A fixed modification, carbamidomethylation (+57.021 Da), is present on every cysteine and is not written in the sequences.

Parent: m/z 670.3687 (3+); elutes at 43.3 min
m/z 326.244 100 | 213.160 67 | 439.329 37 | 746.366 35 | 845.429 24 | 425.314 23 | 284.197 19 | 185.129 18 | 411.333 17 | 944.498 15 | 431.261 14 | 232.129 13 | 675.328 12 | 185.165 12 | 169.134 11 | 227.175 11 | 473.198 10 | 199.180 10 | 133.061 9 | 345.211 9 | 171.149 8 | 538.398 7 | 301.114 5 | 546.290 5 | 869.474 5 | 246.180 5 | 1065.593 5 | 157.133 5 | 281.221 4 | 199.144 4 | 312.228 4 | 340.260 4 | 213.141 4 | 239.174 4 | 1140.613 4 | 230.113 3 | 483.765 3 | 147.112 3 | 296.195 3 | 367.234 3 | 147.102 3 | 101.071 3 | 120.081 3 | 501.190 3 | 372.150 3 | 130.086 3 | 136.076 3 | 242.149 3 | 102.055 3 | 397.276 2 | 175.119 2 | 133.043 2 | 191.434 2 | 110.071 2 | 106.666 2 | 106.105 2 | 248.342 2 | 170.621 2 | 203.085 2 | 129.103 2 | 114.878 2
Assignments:
* 147.11 = y(1) +K
* 246.18 = y(2) +V
* 431.26 = y(4) +GQ
* 546.29 = y(5) +D
* 675.33 = y(6) +E
* 746.37 = y(7) +A
* 845.43 = y(8) +V
* 944.50 = y(9) +V
* 1140.61 = y(11) +PV
* 185.13 = b(2) +IA
* 284.20 = b(3) +V
* 397.28 = b(4) +I
* 869.47 = b(9)
* 1065.59 = b(11) +PV
* 129.10 = y(1)-H2O
* 130.09 = y(1)-NH3
* 157.13 = a(2)
* 296.20 = int. PVV
* 301.11 = int. DGQ
* 372.15 = int. QGAD
* 101.07 = immonium Q
* 102.06 = immonium E
Best candidate: IAVITQGADPVVVAEDGQVK
Match probability: 99%
Other contenders: none
Formula: C88H149N23O30
Monoisotopic mass: 2008.0841 Da
Mass error: +0.1 ppm
Intensity explained: 32%
Observed mass: 2008.084 Da
Residues whose order the peaks leave open: I1-A2, T5-D9, P10-V11, G17-Q18

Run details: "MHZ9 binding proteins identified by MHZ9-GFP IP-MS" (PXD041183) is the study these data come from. Sample: Oryza sativa. Sample conditions: material: etiolated seedlings; treatment: ethylene; dose: 10 μL/L; time: 8 h ethylene, 2-day-old seedlings; extract: GFP-Trap immunoprecipitation. Digestion was done with trypsin. The measurements were made on Q Exactive.